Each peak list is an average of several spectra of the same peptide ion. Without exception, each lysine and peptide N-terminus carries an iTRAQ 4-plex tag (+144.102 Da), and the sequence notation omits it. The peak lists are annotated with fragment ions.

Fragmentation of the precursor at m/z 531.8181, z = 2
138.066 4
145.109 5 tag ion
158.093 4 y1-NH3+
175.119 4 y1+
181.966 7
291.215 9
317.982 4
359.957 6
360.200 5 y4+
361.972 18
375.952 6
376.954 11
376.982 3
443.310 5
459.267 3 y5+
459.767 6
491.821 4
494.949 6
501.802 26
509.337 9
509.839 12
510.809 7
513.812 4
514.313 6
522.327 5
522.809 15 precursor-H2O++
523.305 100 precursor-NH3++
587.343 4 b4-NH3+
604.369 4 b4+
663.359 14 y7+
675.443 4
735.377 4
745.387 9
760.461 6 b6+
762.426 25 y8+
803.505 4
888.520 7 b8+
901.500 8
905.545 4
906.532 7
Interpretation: RVGFVGAGR
Estimated probability: 99%
Modifications: only the fixed ones; Formula: C44[13C]3H79N16[15N]O11; Cleavages seen: 6 of 8; Order not shown by the fragments: G3-F4, A7-G8

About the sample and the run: Organism: Plasmodium falciparum. The data were collected using HCD fragmentation.